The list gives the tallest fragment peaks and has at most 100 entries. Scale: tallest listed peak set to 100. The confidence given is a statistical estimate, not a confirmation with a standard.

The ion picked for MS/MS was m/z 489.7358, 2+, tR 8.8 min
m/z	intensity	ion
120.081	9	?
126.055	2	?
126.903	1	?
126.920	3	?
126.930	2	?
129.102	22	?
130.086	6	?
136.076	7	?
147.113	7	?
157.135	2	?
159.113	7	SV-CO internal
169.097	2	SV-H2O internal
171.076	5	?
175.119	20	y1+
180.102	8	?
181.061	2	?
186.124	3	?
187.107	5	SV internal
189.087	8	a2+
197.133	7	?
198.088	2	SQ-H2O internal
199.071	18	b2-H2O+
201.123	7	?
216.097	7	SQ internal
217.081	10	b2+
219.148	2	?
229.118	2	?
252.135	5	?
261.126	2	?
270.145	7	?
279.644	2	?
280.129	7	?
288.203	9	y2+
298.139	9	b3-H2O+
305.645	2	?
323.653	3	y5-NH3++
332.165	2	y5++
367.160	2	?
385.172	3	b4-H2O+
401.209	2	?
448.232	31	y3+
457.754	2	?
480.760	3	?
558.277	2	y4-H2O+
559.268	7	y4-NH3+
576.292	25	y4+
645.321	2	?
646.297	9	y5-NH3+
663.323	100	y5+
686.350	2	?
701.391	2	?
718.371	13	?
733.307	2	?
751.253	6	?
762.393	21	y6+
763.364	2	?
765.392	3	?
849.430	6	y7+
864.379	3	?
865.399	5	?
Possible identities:
  ESVSQC(+57.02)IR (near certain)
Theoretical neutral mass: 977.4600 Da
Mass error: -3.0 ppm
Explained intensity: 64%
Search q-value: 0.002
Neutral mass: 977.457 Da
Stretches of unproven order: none

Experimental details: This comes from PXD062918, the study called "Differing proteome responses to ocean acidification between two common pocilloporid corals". Sample species: Stylophora pistillata. The sample: material: whole body tissue; treatment: seawater pCO2 ~940 ppm; time: 62 days; medium: seawater at 28 C; method: Q Exactive HF, label-free. Enzyme: trypsin. Note that fragmentation was by HCD.